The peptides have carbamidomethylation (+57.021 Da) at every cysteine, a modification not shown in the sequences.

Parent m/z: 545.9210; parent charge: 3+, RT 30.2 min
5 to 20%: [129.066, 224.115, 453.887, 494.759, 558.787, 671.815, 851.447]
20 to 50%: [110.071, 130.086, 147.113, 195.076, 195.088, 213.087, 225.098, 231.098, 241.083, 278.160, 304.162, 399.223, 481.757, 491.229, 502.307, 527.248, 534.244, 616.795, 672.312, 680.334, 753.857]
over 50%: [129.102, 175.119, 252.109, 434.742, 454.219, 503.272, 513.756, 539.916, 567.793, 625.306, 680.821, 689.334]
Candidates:
1. EEQDEHALESHRR - 99%
Formula: C65H102N24O26
Calculated monoisotopic mass: 1634.7397 Da
Share of listed intensity explained: 60%
Precursor neutral mass: 1634.741 Da
Fragment ions: imm(H) (110.07), y1 (175.12), internal SH (225.10), a2 (231.10), b2-H2O (241.08), y4²⁺ (278.16), y6²⁺ (399.22), y7²⁺ (434.74), y8-NH3²⁺ (494.76), y8²⁺ (503.27), precursor-H2O³⁺ (539.92), y9-H2O²⁺ (558.79), y9²⁺ (567.79), y10-NH3²⁺ (616.80), y10²⁺ (625.31), y11-H2O²⁺ (680.33), y11-NH3²⁺ (680.82), y11²⁺ (689.33), y12²⁺ (753.86), y7-NH3 (851.45)

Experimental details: Digestion was done with trypsin. The instrument was Orbitrap Exploris 480, and the fragmentation method was HCD.